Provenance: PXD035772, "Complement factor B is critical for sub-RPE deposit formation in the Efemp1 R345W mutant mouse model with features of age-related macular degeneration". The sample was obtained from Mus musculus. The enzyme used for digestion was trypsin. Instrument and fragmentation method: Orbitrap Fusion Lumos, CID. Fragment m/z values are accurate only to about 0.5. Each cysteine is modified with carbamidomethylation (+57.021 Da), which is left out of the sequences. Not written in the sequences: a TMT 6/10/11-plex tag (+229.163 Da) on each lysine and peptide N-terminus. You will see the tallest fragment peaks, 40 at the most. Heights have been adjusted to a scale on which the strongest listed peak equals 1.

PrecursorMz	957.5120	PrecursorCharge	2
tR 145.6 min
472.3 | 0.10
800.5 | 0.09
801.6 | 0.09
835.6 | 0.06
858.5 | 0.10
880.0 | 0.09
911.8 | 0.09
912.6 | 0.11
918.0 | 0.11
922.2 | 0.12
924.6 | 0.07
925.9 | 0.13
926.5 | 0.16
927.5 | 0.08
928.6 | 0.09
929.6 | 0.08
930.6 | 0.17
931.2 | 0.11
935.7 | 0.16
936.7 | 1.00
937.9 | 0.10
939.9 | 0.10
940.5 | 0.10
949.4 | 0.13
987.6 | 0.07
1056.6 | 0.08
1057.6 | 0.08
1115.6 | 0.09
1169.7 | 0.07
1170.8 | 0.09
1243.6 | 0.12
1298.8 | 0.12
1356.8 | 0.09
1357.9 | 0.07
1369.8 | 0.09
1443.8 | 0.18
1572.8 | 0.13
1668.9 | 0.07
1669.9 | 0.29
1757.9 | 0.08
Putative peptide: LESLQQQLQAANDAR [90%]
Modified residues: only the fixed ones
Elemental formula: C77[13C]4H137N24[15N]O28
Mass error: -3.9 ppm
Matched intensity: 14%
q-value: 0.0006
Protein's organism: Mus musculus
Residues the ladder does not order: L1-E2, S3-Q5, Q9-D13, A14-R15
Matched peaks: 472.3 -> b(2), 800.5 -> b(5), 858.5 -> y(8), 928.6 -> b(6), 949.4 -> precursor-NH3²⁺, 1056.6 -> b(7), 1169.7 -> b(8), 1668.9 -> b(13)